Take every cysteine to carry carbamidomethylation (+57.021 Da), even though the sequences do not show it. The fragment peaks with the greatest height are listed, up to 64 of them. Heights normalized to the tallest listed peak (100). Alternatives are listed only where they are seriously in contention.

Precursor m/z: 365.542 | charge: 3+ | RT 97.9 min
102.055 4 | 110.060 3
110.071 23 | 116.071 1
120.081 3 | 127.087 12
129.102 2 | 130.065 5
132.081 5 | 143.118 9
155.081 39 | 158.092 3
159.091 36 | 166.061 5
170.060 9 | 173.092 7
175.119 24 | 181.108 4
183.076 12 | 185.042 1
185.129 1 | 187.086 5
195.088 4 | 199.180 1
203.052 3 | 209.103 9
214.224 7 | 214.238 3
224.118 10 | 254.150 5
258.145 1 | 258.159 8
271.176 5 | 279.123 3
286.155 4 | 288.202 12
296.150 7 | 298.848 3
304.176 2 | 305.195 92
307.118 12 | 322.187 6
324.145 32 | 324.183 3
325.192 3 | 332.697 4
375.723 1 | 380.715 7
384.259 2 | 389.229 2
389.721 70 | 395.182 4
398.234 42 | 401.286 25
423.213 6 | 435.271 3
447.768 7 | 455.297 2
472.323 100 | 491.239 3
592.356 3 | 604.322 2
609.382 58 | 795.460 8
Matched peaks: no assignments
Possible identities: unknown

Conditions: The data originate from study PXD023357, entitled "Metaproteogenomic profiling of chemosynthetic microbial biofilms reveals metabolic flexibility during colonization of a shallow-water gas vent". The sample: organism: microbial mat metagenome (Epsilon- and Gammaproteobacteria); material: filamentous microbial biofilm; setting: shallow-water marine gas vent, about 3 m depth; extract: total protein, Laemmli buffer and urea, in-gel trypsin digest; method: label-free nanoLC-MS/MS, C18, Q Exactive HF, data-dependent acquisition. Proteins were proteolysed with trypsin.